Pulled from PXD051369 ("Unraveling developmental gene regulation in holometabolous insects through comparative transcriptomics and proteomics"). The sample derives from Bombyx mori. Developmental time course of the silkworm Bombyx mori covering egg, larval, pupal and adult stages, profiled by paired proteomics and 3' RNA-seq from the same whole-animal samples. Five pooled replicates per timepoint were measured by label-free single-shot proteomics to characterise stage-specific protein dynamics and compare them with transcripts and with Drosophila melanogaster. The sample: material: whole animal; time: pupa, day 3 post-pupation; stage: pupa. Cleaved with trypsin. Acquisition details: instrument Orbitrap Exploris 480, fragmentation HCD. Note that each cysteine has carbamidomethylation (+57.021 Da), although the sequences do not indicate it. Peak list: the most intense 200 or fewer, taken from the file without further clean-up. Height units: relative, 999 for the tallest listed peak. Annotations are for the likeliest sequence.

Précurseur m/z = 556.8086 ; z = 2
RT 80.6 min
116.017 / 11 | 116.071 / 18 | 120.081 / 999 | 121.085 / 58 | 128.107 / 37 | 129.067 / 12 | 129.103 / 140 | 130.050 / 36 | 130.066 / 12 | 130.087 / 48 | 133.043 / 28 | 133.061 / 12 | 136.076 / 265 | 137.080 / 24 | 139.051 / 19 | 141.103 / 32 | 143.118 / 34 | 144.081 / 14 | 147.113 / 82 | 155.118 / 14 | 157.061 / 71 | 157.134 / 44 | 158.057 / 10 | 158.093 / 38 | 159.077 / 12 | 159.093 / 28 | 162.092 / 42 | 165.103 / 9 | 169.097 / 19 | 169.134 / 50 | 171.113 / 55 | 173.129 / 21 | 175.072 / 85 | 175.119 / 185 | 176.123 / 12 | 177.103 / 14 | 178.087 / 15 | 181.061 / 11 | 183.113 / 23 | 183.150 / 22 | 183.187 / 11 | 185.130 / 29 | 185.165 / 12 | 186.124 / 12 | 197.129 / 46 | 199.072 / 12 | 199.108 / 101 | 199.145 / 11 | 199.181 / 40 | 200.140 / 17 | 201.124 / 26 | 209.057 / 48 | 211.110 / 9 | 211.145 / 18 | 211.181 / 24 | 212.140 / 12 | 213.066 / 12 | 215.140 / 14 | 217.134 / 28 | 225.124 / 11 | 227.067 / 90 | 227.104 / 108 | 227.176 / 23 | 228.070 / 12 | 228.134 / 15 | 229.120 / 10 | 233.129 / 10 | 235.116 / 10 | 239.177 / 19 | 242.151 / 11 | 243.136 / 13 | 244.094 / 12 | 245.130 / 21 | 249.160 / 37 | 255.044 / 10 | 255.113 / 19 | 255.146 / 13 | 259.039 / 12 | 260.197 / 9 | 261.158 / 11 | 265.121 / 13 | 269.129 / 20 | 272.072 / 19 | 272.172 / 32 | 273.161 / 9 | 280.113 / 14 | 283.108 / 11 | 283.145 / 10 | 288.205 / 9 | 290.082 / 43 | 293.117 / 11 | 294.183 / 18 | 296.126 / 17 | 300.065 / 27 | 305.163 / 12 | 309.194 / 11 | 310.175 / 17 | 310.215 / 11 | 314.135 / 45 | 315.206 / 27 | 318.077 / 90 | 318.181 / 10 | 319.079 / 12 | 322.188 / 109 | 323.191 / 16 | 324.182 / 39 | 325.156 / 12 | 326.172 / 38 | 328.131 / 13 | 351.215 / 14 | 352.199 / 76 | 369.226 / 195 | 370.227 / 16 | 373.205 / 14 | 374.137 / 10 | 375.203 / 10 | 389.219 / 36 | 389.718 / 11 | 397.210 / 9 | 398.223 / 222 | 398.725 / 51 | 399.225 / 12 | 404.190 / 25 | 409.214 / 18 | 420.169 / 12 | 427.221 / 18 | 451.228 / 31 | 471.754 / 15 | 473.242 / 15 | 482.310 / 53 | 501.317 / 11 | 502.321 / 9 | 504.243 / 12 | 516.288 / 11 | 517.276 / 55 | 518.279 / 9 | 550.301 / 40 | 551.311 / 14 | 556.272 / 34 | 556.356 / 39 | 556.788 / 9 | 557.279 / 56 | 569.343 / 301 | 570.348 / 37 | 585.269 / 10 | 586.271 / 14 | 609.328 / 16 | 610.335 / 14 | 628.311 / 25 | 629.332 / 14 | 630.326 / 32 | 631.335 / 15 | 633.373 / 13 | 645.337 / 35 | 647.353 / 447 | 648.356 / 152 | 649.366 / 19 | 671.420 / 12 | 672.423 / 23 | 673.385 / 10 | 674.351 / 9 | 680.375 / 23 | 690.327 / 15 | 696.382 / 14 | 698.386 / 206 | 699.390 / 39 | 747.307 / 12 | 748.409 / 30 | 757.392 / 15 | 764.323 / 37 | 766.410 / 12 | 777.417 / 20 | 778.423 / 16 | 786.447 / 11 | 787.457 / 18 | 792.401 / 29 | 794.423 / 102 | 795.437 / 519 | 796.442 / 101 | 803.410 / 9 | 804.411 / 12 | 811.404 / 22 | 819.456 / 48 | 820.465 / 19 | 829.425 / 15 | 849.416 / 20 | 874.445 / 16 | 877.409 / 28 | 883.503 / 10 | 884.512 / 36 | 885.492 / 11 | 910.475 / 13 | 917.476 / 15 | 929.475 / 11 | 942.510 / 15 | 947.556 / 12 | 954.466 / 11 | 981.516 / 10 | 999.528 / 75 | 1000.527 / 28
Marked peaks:
175.119,y1
272.172,y2
369.226,y3
482.310,y4
569.343,y5
698.386,y6
795.437,y7
398.223,y7^2+
942.510,y8
471.754,y8^2+
999.528,y9
171.113,b2
318.181,b3
158.093,y1-NH3
255.146,y2-NH3
351.215,y3-H2O
352.199,y3-NH3
680.375,y6-H2O
389.219,y7-H2O^2+
981.516,y9-H2O
143.118,a2
173.129,int(SL-CO)
183.113,int(SL-H2O)
183.150,int(LP-CO)
199.108,int(PE-CO)
201.124,int(SL)
211.145,int(LP)
217.134,int(FP-CO)
227.104,int(PE)
245.130,int(FP)
296.126,int(PES-H2O)
314.135,int(PES)
427.221,int(PESL)
120.081,F immonium
121.085,F immonium M+1
176.123,y1 M+1
370.227,y3 M+1
389.718,y7-H2O^2+ M+1
398.725,y7^2+ M+1
399.225,y7^2+ M+2
570.348,y5 M+1
699.390,y6 M+1
796.442,y7 M+1
1000.527,y9 M+1
Ranked matches:
* LGFPESLPPR	99%
Formula: C52H81N13O14
Calculated mass: 1111.6026 Da
Explained intensity: 47%
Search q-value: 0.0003
Protein: Uncharacterized protein (A0A8R1WMT9)
Position in protein: 40-49
Protein's organism: Bombyx mori
Measured neutral mass: 1111.603 Da
Order not shown by the fragments: none